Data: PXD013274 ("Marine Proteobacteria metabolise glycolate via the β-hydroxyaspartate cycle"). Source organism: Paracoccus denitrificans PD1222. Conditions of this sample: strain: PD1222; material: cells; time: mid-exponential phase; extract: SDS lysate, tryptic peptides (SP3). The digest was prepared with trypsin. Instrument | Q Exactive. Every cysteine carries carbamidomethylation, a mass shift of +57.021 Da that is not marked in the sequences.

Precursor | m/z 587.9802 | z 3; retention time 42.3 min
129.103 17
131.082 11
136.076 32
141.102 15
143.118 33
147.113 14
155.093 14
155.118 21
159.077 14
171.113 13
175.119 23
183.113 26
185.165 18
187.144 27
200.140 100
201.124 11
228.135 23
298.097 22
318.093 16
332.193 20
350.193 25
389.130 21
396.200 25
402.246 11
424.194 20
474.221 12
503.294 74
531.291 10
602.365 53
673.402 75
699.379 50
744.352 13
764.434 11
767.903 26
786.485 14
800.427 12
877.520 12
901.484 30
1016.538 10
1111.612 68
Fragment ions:
175.119 → y1
200.140 → a2
228.135 → b2
350.193 → y6^2
402.246 → y3
424.194 → int(TANH)
531.291 → y4
699.379 → y6
767.903 → y14^2
800.427 → y7
1111.612 → y10
Ranking:
1) NLTANHPITTPAELNR	high
PTMs: none
Formula: C75H124N24O25
Calculated monoisotopic mass: 1760.9169 Da
Precursor error: +1.0 ppm
Bonds covered: 7 of 15
Order not fixed by the main ion series: N1-L2, T3-H6, P7-T9, P11-A12, L14-N15